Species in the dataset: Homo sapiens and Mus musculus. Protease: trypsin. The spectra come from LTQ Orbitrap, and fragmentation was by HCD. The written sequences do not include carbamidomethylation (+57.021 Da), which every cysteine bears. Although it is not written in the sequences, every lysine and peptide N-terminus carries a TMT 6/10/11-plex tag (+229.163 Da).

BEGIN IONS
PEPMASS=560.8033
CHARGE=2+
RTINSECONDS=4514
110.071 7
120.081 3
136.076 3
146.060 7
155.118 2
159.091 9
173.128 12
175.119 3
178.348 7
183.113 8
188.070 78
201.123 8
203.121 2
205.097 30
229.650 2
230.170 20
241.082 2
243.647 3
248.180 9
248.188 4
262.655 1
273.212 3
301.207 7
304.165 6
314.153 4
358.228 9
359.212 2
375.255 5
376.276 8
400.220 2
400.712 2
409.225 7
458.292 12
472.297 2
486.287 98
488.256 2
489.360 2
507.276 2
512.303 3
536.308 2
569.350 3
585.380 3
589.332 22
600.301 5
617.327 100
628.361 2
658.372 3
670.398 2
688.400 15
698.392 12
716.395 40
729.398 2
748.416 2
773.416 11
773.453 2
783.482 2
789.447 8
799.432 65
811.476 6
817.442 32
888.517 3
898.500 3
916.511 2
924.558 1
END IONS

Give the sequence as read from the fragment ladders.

With m/z 560.8033 and charge 2+, the precursor has a neutral mass of 1119.592 Da.

b ions read from the N-terminal end; the starting point is a proton (1.007):
b1 301.207: +300.200 = A with the terminal +229.16
b2 358.228: +57.021 = G
b3 486.287: +128.059 = Q
b4 617.327: +131.040 = M
b5 716.395: +99.068 = V
b6 817.442: +101.047 = T
b7 916.511: +99.069 = V
Last b -> MH+ - H2O (whole peptide): 186.08 = W

The matching peptide is AGQMVTVW; 1119.595 Da is its calculated mass.

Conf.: 0.99
Assignments:
imm(W)	159.091
internal VT-CO	173.128
internal VT-H2O	183.113
internal VT	201.123
y1	205.097
whole tag	230.170
a1	273.212
b1	301.207
y2	304.165
b2	358.228
a3	458.292
b3	486.287
a4	589.332
b4-NH3	600.301
b4	617.327
a5	688.400
b5	716.395
a6	789.447
b6-H2O	799.432
b6	817.442
a7	888.517
b7-H2O	898.500
b7	916.511